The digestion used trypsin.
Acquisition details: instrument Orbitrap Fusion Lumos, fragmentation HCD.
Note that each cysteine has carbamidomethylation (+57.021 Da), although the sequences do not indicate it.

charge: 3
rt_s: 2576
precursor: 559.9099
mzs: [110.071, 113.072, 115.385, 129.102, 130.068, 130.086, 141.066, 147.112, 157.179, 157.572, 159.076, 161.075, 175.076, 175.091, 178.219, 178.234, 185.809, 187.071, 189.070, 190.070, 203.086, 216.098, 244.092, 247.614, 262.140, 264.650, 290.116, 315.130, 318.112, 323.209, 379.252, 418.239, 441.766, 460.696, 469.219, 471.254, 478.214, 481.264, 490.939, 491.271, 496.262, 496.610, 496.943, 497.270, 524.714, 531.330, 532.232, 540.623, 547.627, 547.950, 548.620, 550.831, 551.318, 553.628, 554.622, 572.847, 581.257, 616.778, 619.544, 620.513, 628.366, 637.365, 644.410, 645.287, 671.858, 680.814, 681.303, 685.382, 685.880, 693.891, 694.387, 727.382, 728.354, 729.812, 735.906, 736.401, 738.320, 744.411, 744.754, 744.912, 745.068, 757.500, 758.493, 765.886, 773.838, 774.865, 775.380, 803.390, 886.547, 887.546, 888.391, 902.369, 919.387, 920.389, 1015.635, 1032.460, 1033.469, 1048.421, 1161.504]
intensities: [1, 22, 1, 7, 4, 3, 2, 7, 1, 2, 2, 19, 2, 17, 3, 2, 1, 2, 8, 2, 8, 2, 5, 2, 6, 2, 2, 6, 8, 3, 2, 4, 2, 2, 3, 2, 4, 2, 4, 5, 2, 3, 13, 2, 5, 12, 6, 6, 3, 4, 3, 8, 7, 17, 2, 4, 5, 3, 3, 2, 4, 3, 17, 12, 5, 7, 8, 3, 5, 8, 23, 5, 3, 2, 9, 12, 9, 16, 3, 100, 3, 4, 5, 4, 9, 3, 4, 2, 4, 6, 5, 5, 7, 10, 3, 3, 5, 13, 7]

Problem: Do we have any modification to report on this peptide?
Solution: Yes, namely deamidation on N3.

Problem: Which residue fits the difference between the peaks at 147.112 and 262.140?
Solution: Subtraction gives 115.028, which matches the residue mass of aspartate (D) (115.027).

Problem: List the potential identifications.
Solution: MAN[+0.9840]AGAICCHLSEDK (99%)

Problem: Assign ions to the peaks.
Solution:
110.07 immonium H
129.10 y1-18
130.09 y1-17
147.11 y1
175.09 a2
203.09 b2
244.09 int N[+0.9840]AG
262.14 y2
290.12 a3
315.13 int AN[+0.9840]AG
318.11 b3
478.21 y4
524.71 y8(2+)
581.26 y9(2+)
616.78 y10(2+)
645.29 y11(2+)
728.35 y6
729.81 y13-17(2+)
738.32 y13(2+)
773.84 y14(2+)
888.39 y7
1048.42 y8
1161.50 y9

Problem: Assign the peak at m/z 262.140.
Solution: You are looking at y2 at m/z 262.140, which corresponds to the last 2 residues (DK), charge 1+.